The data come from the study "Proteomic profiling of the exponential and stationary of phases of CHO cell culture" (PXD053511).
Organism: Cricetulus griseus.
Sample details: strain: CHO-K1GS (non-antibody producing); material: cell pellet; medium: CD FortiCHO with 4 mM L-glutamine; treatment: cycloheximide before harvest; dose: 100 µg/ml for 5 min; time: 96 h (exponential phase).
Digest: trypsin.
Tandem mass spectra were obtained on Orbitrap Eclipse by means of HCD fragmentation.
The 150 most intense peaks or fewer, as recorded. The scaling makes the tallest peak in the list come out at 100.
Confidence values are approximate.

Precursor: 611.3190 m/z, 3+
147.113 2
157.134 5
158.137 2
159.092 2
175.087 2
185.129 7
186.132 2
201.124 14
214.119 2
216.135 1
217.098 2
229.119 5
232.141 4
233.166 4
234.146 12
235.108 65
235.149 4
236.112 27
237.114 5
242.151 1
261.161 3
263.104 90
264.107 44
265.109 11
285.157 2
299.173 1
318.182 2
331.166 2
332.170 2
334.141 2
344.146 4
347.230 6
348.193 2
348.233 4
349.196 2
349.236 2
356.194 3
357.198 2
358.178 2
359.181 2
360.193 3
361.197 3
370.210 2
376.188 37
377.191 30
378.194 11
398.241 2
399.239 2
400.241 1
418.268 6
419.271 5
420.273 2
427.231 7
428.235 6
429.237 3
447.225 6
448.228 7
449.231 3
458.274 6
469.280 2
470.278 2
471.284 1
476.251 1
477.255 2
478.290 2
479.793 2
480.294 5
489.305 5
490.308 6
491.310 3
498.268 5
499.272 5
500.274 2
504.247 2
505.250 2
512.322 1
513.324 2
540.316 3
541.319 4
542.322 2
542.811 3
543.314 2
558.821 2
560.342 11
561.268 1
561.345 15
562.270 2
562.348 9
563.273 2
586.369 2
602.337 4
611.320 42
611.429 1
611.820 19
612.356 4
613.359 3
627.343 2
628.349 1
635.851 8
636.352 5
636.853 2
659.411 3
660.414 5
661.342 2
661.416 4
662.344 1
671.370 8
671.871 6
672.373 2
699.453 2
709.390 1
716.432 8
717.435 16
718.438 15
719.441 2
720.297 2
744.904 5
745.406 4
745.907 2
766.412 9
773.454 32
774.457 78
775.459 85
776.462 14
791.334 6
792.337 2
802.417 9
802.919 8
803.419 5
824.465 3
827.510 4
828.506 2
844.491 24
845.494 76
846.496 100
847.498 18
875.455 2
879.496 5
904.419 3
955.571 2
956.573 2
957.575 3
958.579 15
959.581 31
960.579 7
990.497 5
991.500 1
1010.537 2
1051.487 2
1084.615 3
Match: DLDFAWEQGALKPSVR
Reliability: 0.90
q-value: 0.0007 | Organism: Cricetulus griseus | Observed mass: 1830.935 Da
Fragment matches: 159.092 -> immonium W; 201.124 -> a2; 229.119 -> b2; 344.146 -> b3; 458.274 -> y4; 469.280 -> y9-H2O 2+; 478.290 -> y9 2+; 542.811 -> y10 2+; 543.314 -> y10 2+ isotope; 586.369 -> y5; 611.320 -> precursor 3+; 627.343 -> y11-NH3 2+; 635.851 -> y11 2+; 636.352 -> y11 2+ isotope; 636.853 -> y11 2+ 2nd isotope; 671.370 -> y12 2+; 671.871 -> y12 2+ isotope; 672.373 -> y12 2+ 2nd isotope; 699.453 -> y6; 744.904 -> y13 2+; 745.406 -> y13 2+ isotope; 745.907 -> y13 2+ 2nd isotope; 802.417 -> y14 2+; 802.919 -> y14 2+ isotope; 803.419 -> y14 2+ 2nd isotope; 827.510 -> y8; 828.506 -> y8 isotope; 955.571 -> y9; 956.573 -> y9 isotope; 1084.615 -> y10